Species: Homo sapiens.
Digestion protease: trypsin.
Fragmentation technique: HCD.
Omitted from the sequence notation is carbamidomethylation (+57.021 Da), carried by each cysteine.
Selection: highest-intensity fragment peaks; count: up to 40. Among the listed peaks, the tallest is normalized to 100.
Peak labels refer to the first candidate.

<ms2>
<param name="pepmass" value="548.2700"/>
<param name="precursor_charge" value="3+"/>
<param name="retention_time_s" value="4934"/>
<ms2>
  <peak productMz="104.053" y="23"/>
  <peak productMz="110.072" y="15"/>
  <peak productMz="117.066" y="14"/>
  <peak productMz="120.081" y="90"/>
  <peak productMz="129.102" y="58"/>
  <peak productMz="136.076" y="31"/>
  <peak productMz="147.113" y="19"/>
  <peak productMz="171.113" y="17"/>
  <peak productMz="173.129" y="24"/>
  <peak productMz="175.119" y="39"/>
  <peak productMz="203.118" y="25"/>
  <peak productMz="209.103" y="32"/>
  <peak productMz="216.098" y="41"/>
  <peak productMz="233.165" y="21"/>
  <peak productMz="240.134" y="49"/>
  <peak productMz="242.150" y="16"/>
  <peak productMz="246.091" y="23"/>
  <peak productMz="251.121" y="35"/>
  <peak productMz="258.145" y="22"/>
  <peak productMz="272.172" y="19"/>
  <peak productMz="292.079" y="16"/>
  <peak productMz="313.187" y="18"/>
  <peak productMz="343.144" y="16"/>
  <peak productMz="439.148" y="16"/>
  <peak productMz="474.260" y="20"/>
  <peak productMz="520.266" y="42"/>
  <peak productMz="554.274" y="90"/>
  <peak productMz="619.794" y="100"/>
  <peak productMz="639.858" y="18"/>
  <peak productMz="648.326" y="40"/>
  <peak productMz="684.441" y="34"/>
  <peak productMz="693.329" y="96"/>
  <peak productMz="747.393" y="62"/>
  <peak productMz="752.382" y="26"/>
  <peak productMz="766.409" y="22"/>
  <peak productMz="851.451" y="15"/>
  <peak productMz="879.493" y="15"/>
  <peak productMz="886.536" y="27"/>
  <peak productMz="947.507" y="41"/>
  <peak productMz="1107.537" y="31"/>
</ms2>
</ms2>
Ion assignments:
104.053,immonium M
117.066,a2
120.081,immonium F
175.119,y1
240.134,b3-H2O
258.145,b3
292.079,int MC
439.148,int FMC
474.260,y8++
520.266,y4
554.274,y9++
619.794,y10++
648.326,y5
693.329,y11++
747.393,y6
947.507,y8
1107.537,y9
Rank 1: GSLFMCSIVQGCKR
Probability: 0.99
Mods: only the fixed ones
Formula: C68H115N21O20S3
Theoretical neutral mass: 1641.7789 Da
Error: +5.6 ppm
Cleavages seen: 8 of 13
Protein match: E3 ubiquitin-protein ligase Hakai (CBLL1, Q75N03)